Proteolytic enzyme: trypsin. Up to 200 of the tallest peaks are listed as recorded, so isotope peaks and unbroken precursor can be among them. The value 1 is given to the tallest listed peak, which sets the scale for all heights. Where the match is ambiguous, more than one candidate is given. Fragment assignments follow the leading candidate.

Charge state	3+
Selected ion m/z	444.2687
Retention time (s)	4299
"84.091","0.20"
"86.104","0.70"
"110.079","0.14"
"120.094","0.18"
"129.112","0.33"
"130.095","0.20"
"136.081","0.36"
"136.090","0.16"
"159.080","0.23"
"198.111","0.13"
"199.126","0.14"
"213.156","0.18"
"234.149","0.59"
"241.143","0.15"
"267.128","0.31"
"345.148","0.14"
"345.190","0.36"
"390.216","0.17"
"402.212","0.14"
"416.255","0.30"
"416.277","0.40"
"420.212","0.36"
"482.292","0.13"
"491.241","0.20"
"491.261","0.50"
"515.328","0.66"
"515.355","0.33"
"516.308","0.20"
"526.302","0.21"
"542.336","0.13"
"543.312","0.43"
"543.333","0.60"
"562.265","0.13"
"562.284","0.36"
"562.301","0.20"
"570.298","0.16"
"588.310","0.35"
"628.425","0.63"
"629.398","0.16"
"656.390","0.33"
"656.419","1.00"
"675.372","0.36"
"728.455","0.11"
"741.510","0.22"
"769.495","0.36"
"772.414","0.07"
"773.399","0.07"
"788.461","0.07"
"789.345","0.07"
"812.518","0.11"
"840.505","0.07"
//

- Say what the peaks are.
  234.149 (y2 +SK), 420.212 (y4 +GE), 491.241 (y5 +A), 562.284 (y6 +A), 675.372 (y7 +L), 788.461 (y8 +L), 345.190 (b3 +RTS), 543.333 (b5 +VV), 656.419 (b6 +L), 769.495 (b7 +L), 526.302 (b5-NH3), 129.112 (a1)

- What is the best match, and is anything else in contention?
  RTSVVLLAAGESK
ID confidence: near certain, 99%

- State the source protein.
  Bifunctional enzyme IspD/IspF (ispDF, A0AB36S2N1, Helicobacter pylori), residues 35 to 47.

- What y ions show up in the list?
  y2, y4, y5, y6, y7 and y8.